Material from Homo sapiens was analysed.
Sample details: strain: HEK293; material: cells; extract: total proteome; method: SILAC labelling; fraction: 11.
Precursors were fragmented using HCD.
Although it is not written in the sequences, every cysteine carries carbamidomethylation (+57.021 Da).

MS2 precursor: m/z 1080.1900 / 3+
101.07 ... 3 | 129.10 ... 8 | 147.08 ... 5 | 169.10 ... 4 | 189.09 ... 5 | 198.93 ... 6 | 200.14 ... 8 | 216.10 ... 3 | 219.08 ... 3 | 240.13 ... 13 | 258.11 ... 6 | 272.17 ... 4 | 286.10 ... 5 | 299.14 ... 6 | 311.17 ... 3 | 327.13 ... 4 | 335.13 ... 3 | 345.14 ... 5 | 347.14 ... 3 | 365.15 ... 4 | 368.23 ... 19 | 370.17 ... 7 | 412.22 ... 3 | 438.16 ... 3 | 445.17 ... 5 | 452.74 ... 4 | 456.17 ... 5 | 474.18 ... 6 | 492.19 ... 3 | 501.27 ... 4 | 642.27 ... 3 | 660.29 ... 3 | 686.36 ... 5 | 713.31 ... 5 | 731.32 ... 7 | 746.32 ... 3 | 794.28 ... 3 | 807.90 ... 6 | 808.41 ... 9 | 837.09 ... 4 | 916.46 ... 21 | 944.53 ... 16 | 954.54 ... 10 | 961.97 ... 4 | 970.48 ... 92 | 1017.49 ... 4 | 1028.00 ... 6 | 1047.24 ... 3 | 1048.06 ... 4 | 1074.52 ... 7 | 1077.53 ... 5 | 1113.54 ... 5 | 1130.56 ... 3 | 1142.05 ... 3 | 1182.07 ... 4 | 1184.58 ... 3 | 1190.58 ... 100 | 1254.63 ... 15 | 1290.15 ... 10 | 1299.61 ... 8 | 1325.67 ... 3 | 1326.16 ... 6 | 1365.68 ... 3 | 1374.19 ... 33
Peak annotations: y(2)+ +PR = 272.17, y(7)++ = 452.74, y(9)+ +PE = 1130.56, y(12)++ +AVA = 686.36, y(14)++ +NE = 807.90, y(17)++ +PVE = 970.48, y(18)++ +D = 1028.00, y(19)++ +V = 1077.53, y(20)++ +E = 1142.05, y(21)++ +P = 1190.58, y(22)++ +K = 1254.63, y(23)++ +A = 1290.15, y(24)++ +A = 1325.67, y(25)++ +P = 1374.19, y(28)+++ +SSE = 1017.49, b(2)+ +ST = 189.09, b(5)+ +SSE = 492.19, b(7)+ +PA = 660.29, b(8)+ +A = 731.32, b(12)+ = 1184.58, b(13)+ +D = 1299.61, y(9)-NH3+ = 1113.54, y(17)-NH3++ = 961.97, y(21)-NH3++ = 1182.07, y(25)-NH3++ = 1365.68, b(3)-H2O+ = 258.11, b(4)-H2O+ = 345.14, b(5)-H2O+ = 474.18, b(7)-H2O+ = 642.27, b(8)-H2O+ = 713.31, prec-NH3+++ = 1074.52, int PA = 169.10, int AK = 200.14, int TN = 216.10, int PAA = 240.13, int PAAK = 368.23, y(14)++ iso1 = 808.41
Shortlist:
1. STSSEPAAKPEVDPVENEAVAPEFTNRNPR [0.99]
Modifications: none
Molecular formula: C137H216N40O51
Theoretical neutral mass: 3237.5538 Da
Precursor mass error: -1.7 ppm
Protein: Large ribosomal subunit protein uL18m (MRPL18, Q9H0U6)
Residues: 25-54
Taxon: Homo sapiens
Observed mass: 3237.548 Da